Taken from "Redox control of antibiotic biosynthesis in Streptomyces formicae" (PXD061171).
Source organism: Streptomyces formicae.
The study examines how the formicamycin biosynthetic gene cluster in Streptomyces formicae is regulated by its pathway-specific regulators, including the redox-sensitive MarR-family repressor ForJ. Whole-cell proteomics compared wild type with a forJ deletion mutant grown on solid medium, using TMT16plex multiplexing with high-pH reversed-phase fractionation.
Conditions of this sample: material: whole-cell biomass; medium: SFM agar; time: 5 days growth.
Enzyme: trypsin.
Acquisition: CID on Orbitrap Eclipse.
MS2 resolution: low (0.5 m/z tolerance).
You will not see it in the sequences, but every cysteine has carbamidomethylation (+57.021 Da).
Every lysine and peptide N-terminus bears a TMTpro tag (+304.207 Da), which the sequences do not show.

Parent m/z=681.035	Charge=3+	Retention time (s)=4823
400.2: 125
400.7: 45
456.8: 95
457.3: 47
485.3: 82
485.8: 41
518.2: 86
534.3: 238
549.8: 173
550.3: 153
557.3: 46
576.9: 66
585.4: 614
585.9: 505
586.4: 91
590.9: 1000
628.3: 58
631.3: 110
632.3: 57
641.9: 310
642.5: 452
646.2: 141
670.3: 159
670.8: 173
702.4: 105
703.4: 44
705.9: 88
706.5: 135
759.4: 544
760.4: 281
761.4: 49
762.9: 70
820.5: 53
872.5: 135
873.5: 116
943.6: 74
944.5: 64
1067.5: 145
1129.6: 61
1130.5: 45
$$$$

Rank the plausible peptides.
{"DHLELGEALGAIDVER": "confident, 99%"}

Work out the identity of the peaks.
{"y4": 518.2, "y5": 631.3, "y6": 702.4, "y7": 759.4, "y8": 872.5, "y9": 943.6, "y11": 1129.6, "b2": 557.3, "b4²⁺": 400.2, "b5²⁺": 456.8, "b6²⁺": 485.3, "b7²⁺": 549.8, "b8²⁺": 585.4, "b9²⁺": 641.9, "b10²⁺": 670.8, "b11²⁺": 705.9, "y5 13C": 632.3, "y6 13C": 703.4, "y7 13C": 760.4, "y11 13C": 1130.5}